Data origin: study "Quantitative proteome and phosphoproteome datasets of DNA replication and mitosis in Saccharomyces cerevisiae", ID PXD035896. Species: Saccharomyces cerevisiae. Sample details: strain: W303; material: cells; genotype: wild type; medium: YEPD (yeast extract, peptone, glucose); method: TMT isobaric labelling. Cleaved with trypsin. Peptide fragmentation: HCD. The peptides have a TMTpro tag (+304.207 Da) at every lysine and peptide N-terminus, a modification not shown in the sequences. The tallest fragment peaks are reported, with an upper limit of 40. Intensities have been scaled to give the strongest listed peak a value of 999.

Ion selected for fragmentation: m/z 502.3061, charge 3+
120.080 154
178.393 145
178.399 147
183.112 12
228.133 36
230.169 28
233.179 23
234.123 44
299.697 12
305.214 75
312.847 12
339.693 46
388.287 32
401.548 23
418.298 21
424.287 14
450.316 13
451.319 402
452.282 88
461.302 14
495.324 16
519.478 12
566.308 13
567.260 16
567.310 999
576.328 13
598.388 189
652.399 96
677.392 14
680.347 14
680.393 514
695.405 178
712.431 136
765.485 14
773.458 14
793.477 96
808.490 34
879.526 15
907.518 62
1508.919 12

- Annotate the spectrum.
  y1 +K: 451.32
y2 +F: 598.39
y2^2: 299.70
y3 +N: 712.43
b1 +F: 452.28
b2 +D: 567.31
b3 +I: 680.39
b4 +L: 793.48
b5 +N: 907.52
y3-NH3: 695.41
y4-NH3: 808.49
a1: 424.29
a3: 652.40
a4: 765.49
a5: 879.53
internal-LN: 228.13
Imm-F: 120.08
intact tag: 305.21

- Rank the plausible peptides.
  FDILNFK (very strong, 99%)

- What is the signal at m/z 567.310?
  The ion at m/z 567.310 is b2, corresponding to the first 2 residues (FD), charge 1+.

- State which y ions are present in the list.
  y1, y2 and y3.

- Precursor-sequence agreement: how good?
  A theoretical m/z of 502.3055 puts the error at +1.2 ppm.